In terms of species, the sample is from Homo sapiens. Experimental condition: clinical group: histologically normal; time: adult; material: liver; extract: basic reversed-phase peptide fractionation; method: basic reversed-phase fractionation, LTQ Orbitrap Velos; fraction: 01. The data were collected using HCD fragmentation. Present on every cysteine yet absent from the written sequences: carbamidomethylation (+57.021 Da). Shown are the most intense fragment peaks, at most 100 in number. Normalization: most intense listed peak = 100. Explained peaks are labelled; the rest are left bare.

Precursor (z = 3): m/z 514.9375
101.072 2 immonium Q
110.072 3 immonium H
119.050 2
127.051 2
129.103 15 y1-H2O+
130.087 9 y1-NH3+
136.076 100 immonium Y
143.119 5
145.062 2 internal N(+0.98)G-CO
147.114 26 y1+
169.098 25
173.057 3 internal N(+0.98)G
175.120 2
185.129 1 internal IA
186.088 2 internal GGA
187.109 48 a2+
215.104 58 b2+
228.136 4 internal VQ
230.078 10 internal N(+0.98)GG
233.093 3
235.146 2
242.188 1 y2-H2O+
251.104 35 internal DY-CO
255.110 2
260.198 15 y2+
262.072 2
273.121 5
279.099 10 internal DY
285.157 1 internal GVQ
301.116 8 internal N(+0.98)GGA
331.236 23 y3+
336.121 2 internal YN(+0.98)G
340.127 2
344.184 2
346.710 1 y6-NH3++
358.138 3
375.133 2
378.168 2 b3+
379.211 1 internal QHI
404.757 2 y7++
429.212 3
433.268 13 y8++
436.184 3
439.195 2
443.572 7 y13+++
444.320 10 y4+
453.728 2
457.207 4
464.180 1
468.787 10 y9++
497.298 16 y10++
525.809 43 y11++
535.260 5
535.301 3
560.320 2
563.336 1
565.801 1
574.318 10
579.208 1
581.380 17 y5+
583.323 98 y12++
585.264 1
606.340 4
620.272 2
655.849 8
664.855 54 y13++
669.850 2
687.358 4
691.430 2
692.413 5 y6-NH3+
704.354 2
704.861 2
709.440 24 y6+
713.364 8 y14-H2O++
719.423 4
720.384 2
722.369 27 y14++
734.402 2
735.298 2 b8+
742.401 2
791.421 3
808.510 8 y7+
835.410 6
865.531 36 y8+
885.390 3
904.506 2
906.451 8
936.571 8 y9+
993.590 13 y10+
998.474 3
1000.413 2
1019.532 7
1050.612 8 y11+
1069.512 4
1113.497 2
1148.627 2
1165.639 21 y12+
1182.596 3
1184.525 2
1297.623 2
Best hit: VDYN(+0.98)GGAGVQHIALK
How sure: 0.99
PTMs: deamidation on N4
Calculated monoisotopic mass: 1541.7838 Da
Error: +4.4 ppm
Cleavages seen: 14 of 14
Source protein: 4-hydroxyphenylpyruvate dioxygenase (HPD, P32754)
Residues: 256-270
Species: Homo sapiens
Precursor neutral mass: 1541.791 Da
Order not fixed by the main ion series: none